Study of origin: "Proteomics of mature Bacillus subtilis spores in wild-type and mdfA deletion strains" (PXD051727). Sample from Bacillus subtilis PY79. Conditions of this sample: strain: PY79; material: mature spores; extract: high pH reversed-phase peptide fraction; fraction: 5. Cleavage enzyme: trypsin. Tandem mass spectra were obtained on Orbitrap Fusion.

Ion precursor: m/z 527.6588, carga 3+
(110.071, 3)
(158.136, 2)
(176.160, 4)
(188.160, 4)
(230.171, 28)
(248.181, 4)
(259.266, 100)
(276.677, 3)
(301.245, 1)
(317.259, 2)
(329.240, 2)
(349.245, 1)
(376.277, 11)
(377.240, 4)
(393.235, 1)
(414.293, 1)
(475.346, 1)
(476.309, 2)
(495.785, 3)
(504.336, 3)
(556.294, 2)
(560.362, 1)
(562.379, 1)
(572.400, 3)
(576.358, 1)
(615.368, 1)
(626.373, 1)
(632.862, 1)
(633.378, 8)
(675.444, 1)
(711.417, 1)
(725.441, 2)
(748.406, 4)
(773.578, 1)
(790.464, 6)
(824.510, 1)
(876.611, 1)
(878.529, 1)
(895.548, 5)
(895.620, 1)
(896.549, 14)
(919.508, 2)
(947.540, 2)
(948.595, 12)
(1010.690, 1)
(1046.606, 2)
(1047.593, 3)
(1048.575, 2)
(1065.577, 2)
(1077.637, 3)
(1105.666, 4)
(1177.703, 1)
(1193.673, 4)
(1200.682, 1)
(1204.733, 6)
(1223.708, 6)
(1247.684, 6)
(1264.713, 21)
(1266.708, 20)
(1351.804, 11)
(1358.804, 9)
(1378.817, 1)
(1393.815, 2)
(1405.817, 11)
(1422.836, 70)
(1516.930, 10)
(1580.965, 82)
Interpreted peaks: 376.277 (y1 +K[+229.1629]), 504.336 (y2 +Q), 633.378 (y3 +E), 748.406 (y4 +D), 1105.666 (y5 +K[+229.1629]), 1204.733 (y6 +V), 377.240 (b1 +[+229.1629]-F), 476.309 (b2 +V), 948.595 (b4 +K[+229.1629]D), 1077.637 (b5 +E), 615.368 (y3-H2O), 349.245 (a1), 1580.965 (precursor), 230.171 (cleaved tag)
Leading candidate: [+229.1629]-FVK[+229.1629]DEQK[+229.1629] [fairly confident]
Modifications: a TMT 6/10/11-plex tag on the N-terminus, a TMT 6/10/11-plex tag on K3 and a TMT 6/10/11-plex tag on K7; Formula: C64[13C]12H124N13[15N]3O19; Calculated monoisotopic mass: 1579.9542 Da; Error: +0.2 ppm; Explained intensity: 32%; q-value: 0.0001; Protein: Teichoic acid D-alanyltransferase (dltB, P39580); Species: Bacillus subtilis; Measured neutral mass: 1579.955 Da; Order taken from the database: none